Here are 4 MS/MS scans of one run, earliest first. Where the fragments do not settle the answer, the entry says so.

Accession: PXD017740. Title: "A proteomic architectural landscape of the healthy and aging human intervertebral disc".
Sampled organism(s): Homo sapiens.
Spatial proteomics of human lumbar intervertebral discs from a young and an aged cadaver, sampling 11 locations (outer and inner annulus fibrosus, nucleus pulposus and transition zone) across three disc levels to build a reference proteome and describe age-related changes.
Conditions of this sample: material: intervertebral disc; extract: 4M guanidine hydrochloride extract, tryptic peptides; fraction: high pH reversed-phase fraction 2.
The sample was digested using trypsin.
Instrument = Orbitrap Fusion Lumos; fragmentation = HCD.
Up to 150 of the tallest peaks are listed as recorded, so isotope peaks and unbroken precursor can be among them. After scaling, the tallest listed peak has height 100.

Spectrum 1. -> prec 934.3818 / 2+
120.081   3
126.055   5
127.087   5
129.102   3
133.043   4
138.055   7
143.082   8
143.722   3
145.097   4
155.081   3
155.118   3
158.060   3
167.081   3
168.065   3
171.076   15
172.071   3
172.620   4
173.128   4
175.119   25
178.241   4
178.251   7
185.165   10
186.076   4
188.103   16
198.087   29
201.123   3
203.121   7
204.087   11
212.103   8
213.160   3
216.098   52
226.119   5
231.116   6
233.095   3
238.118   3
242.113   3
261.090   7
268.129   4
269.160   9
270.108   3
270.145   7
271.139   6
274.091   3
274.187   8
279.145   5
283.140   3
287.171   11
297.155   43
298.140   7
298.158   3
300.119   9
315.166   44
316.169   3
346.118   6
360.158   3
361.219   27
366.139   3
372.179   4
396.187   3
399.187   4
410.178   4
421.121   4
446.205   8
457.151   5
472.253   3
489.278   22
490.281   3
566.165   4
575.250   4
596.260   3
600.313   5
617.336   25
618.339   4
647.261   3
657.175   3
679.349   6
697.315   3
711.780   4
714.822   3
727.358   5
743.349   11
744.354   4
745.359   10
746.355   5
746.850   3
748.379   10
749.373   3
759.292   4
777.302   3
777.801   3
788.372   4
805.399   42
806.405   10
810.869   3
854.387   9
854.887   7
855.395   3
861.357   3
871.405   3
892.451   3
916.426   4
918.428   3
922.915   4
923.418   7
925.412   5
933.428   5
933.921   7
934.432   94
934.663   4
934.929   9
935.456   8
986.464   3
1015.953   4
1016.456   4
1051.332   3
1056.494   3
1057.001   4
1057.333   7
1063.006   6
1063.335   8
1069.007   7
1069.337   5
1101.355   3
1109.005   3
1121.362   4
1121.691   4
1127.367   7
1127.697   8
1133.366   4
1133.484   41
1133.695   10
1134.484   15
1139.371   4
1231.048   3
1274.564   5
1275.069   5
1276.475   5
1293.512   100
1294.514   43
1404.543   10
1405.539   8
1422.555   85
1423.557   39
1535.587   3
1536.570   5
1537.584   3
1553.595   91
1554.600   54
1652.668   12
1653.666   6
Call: NTVMEC(cam)D(-h2o)AC(cam)GMQQSVR [90%]
Mods: carbamidomethylation on C6, dehydration on D7 and carbamidomethylation on C9 | Cleavages seen: 12 of 15 | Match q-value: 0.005 | Source protein: Cartilage oligomeric matrix protein (COMP, P49747) | Protein positions: 64-79 | Taxon: Homo sapiens | Residues the ladder does not order: N1-T2, D7-C9
Annotated peaks:
1293.512	y11
1553.595	y13
1422.555	y12
1554.600	y13 iso1
216.098	b2
315.166	b3
1294.514	y11 iso1
297.155	b3-H2O
805.399	y7
1133.484	y10
1423.557	y12 iso1
198.087	b2-H2O
361.219	y3
175.119	y1
617.336	y5
489.278	y4
188.103	a2
1134.484	y10 iso1
1652.668	y14
287.171	a3
806.405	y7 iso1
748.379	y6
1404.543	y12-H2O
274.187	y2
1405.539	y12-H2O iso1
446.205	b4
203.121	int. VM-CO
261.090	int. ME
298.140	b3-NH3
1653.666	y14 iso1
231.116	int. VM
1536.570	y13-NH3
1276.475	y11-NH3
600.313	y5-NH3
421.121	int. MEC(cam)
575.250	b5
711.780	y12^2
788.372	y7-NH3
618.339	y5 iso1
133.043	immonium C(cam)
173.128	int. TV-CO
472.253	y4-NH3
360.158	int. VME
233.095	int. ME-CO
777.302	y13^2
777.801	y13^2 iso1
490.281	y4 iso1
1535.587	y13-H2O
1537.584	y13-NH3 iso1
316.169	b3 iso1
201.123	int. TV
647.261	y11^2
298.158	b3-H2O iso1

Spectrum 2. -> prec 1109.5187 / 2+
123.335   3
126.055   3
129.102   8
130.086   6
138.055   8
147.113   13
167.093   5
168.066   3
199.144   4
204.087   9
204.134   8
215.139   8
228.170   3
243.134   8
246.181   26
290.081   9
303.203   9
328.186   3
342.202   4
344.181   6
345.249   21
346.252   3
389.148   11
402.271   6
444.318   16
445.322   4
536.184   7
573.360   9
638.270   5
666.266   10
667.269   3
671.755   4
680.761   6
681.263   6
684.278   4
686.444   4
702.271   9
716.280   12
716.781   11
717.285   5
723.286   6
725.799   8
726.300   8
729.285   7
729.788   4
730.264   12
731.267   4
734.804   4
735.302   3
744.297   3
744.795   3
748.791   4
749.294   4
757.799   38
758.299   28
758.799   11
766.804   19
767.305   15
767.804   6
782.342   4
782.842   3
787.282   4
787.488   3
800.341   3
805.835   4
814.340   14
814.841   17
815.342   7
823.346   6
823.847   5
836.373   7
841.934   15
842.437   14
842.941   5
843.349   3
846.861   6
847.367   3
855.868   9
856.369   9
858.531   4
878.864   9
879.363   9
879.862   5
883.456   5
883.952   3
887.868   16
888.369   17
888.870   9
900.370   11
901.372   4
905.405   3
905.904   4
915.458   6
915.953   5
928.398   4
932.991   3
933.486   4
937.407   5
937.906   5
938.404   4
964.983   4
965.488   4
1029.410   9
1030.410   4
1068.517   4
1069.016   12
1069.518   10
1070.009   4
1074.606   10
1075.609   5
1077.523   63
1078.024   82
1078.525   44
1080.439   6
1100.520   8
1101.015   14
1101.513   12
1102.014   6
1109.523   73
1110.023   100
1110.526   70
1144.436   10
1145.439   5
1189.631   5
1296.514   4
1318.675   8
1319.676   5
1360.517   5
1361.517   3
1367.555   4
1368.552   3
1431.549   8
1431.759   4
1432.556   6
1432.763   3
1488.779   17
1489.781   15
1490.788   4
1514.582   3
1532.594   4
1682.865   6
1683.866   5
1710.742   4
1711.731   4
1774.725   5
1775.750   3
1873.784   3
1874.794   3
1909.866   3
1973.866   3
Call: C(cam)EVM(ox)H(cam)GIEDSEATLEVVVK [90%]
Mods: carbamidomethylation on C1, oxidation on M4 and carbamidomethylation on H5 | Cleavages seen: 16 of 18 | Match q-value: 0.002 | Source protein: Aggrecan core protein (ACAN, P16112) | Protein positions: 133-151 | Taxon: Homo sapiens | Residues the ladder does not order: C1-E2, S10-E11
Annotated peaks:
1110.023	p^2 iso1
1078.024	p-CH4SO^2 iso1
1109.523	p^2
1110.526	p^2 iso2
1077.523	p-CH4SO^2
1078.525	p-CH4SO^2 iso2
757.799	b13-H2O^2
758.299	b13-H2O^2 iso1
246.181	y2
345.249	y3
766.804	b13^2
888.369	b15^2 iso1
1488.779	y14
814.841	b14-H2O^2 iso1
444.318	y4
887.868	b15^2
767.305	b13^2 iso1
1489.781	y14 iso1
841.934	y15^2
842.437	y15^2 iso1
814.340	b14-H2O^2
1101.015	p-NH3^2
147.113	y1
730.264	b5
1101.513	p-NH3^2 iso1
716.280	b12^2
900.370	b7
716.781	b12^2 iso1
389.148	b3
758.799	b13-H2O^2 iso2
1074.606	y10
1144.436	b9
666.266	b5-CH4SO
290.081	b2
888.870	b15^2 iso2
1029.410	b8
879.363	b15-H2O^2 iso1
573.360	y5
702.271	a5
878.864	b15-H2O^2
1318.675	y12
1431.549	b12
215.139	int. TL
129.102	y1-H2O
1100.520	p-H2O^2
243.134	int. IE
536.184	b4
836.373	b7-CH4SO
815.342	b14-H2O^2 iso2
344.181	int. TLE
1102.014	p-NH3^2 iso2
767.804	b13^2 iso2
680.761	b11^2
1682.865	y15
130.086	y1-NH3
723.286	b6-CH4SO
681.263	b11^2 iso1
915.458	y16^2
1080.439	b9-CH4SO
823.346	b14^2
1432.556	b12 iso1
823.847	b14^2 iso1
1319.676	y12 iso1
1683.866	y15 iso1
1189.631	y11
879.862	b15-H2O^2 iso2
1360.517	b11
915.953	y16^2 iso1
842.941	y15^2 iso2
1145.439	b9 iso1
883.456	y16-CH4SO^2
1075.609	y10 iso1
937.906	b16^2 iso1
1774.725	b15
717.285	b12^2 iso2
937.407	b16^2
787.282	b6
1532.594	b13
938.404	b16^2 iso2
1490.788	y14 iso2
731.267	b5 iso1
858.531	y8
1431.759	y13
199.144	int. VV
445.322	y4 iso1
1296.514	b11-CH4SO
964.983	y17^2
901.372	b7 iso1
686.444	y6
1367.555	b12-CH4SO
671.755	b11-H2O^2
342.202	int. LEV
933.486	y17-CH4SO^2 iso1
965.488	y17^2 iso1
1030.410	b8 iso1
928.398	b16-H2O^2
667.269	b5-CH4SO iso1
1874.794	b16 iso1
228.170	y2-H2O
1368.552	b12-CH4SO iso1
1361.517	b11 iso1
883.952	y16-CH4SO^2 iso1
932.991	y17-CH4SO^2
346.252	y3 iso1
1873.784	b16
787.488	y7
1432.763	y13 iso1
1514.582	b13-H2O
328.186	int. EVV

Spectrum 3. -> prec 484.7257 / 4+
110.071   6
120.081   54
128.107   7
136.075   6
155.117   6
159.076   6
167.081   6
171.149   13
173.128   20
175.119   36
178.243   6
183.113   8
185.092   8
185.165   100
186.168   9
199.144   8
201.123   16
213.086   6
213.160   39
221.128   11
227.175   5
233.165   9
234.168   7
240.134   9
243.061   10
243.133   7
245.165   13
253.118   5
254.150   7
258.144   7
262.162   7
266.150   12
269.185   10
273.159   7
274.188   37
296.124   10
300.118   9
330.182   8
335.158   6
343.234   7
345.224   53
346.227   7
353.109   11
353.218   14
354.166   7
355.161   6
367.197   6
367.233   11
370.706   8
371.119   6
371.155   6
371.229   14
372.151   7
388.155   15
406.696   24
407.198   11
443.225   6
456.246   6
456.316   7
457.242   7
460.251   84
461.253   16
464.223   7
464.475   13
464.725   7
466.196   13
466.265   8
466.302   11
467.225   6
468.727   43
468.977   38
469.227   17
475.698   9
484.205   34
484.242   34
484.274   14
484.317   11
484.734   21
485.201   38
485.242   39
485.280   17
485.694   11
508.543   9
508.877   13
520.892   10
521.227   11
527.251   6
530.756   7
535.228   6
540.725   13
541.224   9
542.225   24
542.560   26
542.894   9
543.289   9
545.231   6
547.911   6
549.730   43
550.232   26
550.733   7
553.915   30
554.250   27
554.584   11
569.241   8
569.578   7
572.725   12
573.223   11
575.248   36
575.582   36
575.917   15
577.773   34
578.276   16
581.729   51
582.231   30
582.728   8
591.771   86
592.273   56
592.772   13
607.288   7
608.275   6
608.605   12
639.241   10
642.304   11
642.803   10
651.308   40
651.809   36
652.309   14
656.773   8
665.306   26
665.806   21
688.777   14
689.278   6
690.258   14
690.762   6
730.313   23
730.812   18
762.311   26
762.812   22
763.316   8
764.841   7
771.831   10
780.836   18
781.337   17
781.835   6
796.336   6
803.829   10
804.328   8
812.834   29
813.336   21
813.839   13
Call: LVVTFVDPSGEFM(ox)DAVR with a calcium ion in place of two protons (+37.947 Da); the site is not settled [90%]
Source protein: Cartilage intermediate layer protein 2 (CILP2, Q8IUL8) | Protein positions: 520-536 | Taxon: Homo sapiens
Annotated peaks:
185.165	a2
460.251	y4
120.081	immonium F
345.224	y3
468.727	p-CH4SO^4
213.160	b2
468.977	p-CH4SO^4 iso1
274.188	y2
175.119	y1
812.834	y14^2
762.311	y13^2
730.313	y13-CH4SO^2
762.812	y13^2 iso1
813.336	y14^2 iso1
730.812	y13-CH4SO^2 iso1
780.836	y14-CH4SO^2
469.227	p-CH4SO^4 iso2
781.337	y14-CH4SO^2 iso1
461.253	y4 iso1
688.777	y12^2
813.839	y14^2 iso2
803.829	y14-H2O^2
639.241	y11^2
186.168	a2 iso1
543.289	y5-CH4SO
656.773	y12-CH4SO^2
804.328	y14-H2O^2 iso1
763.316	y13^2 iso2
607.288	y5
346.227	y3 iso1
781.835	y14-CH4SO^2 iso2
689.278	y12^2 iso1
371.155	int. PSGE
443.225	y4-NH3

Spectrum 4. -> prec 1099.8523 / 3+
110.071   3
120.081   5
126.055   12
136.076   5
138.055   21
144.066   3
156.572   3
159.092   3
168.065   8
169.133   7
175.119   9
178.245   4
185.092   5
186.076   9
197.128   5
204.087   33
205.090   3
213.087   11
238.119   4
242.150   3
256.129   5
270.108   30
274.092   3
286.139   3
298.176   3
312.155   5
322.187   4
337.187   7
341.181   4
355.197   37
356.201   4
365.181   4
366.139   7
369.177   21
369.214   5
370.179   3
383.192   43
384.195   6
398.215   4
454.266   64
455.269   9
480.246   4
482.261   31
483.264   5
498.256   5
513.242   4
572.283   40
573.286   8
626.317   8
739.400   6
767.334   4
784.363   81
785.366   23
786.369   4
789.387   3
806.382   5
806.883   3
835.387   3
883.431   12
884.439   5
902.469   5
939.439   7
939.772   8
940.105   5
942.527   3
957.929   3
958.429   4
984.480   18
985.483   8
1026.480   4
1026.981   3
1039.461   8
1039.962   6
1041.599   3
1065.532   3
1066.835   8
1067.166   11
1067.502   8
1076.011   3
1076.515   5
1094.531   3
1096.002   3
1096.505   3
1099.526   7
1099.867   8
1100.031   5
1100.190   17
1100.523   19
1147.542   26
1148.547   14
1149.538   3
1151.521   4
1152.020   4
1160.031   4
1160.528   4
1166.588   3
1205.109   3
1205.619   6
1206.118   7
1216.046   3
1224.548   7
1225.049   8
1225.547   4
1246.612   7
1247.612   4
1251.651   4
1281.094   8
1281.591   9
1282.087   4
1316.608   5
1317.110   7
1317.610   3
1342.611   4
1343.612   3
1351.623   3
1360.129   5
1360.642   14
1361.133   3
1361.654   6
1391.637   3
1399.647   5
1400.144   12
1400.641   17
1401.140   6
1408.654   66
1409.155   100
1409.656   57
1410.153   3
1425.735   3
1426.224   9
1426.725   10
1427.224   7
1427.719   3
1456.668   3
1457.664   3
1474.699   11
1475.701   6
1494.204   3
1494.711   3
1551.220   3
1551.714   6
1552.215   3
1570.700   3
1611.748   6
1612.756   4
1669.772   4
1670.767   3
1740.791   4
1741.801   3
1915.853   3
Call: no peptide assigned